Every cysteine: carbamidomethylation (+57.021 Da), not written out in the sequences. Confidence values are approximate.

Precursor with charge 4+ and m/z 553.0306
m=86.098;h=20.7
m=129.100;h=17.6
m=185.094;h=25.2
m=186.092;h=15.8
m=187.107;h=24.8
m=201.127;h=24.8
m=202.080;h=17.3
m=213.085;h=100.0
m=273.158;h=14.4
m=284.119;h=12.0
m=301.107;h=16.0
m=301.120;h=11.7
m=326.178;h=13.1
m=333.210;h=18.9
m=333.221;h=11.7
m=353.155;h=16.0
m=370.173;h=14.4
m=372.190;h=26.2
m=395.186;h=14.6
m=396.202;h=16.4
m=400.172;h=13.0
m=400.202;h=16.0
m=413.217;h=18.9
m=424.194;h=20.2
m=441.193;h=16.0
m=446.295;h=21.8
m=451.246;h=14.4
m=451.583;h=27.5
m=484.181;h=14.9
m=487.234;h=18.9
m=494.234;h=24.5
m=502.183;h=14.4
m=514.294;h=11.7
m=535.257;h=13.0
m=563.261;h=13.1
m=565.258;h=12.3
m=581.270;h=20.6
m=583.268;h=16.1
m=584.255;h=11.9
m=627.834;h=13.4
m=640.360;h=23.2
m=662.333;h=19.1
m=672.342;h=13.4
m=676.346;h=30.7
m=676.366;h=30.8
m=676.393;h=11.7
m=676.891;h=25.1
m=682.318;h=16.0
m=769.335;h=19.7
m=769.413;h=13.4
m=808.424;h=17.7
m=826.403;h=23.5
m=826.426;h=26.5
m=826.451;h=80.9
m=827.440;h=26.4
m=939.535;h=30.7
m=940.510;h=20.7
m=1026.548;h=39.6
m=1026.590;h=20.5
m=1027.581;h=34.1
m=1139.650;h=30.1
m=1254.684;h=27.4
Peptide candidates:
- GGADVSGGVSAPDISLGEGHLSVK | 90%
Elemental formula: C93H153N27O35
Intensity explained: 32%
Backbone bonds with an ion: 10 of 23
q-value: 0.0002
From protein: Neuroblast differentiation-associated protein AHNAK (AHNAK, Q09666)
Location: 5568-5591
Protein's organism: Homo sapiens
Ions assigned:
ion	m/z
y8	826.451
y10	1026.548
y13²⁺	676.366
y9	939.535
y11	1139.650
y12	1254.684
y4	446.295
L/I immonium	86.098
b10-H2O	769.335
y3	333.210
y8-H2O	808.424
int. SGG	202.080
b9-H2O	682.318
y13³⁺	451.246
y12²⁺	627.834
y7	769.413
b4	301.120

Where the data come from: Species: Homo sapiens. Digest: trypsin. Instrument for these spectra: TripleTOF 5600.